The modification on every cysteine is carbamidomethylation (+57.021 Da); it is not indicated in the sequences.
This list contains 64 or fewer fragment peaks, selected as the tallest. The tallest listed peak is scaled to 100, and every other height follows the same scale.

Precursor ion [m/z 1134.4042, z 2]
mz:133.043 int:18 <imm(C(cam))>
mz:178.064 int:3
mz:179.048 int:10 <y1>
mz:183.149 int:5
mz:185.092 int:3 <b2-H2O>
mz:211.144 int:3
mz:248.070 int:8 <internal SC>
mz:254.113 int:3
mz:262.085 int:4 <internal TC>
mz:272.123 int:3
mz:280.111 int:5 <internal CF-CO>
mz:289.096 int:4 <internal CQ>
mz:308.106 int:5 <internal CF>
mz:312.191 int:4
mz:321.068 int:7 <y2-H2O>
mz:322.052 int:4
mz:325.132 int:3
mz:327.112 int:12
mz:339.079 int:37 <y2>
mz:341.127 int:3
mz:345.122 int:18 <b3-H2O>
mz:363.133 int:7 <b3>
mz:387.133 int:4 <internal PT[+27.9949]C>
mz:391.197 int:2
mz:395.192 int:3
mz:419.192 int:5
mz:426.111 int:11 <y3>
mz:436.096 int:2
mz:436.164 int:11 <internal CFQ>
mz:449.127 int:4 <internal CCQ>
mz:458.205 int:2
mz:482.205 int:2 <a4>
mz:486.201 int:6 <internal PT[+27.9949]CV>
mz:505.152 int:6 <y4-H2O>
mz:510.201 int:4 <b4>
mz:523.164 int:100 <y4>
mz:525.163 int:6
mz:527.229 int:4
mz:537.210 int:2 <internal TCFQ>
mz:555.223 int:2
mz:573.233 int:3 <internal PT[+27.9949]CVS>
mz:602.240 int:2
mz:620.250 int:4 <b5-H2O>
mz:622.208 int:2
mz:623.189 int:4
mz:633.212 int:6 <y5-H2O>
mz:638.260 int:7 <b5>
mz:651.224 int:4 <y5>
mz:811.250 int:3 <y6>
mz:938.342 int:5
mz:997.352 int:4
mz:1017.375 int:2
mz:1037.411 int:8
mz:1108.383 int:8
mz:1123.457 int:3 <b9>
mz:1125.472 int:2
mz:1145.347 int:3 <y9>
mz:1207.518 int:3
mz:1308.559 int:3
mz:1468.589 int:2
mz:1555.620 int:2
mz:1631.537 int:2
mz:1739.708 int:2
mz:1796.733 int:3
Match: TTCFQPT[+27.9949]CVSSCCQPSCC (confidence 0.85)
Molecular formula: C86H134N26O34S6
Calculated monoisotopic mass: 2266.7880 Da
Error: +2.6 ppm
Intensity explained: 72%
Bonds covered: 10 of 17
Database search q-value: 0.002
Observed mass: 2266.794 Da

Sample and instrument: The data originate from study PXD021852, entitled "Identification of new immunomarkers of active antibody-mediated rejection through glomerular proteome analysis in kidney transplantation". Sample source (organism): Homo sapiens. Sample details: material: laser-microdissected glomeruli from FFPE kidney allograft biopsy. For digestion, trypsin was used. Instrument = Orbitrap Fusion Lumos.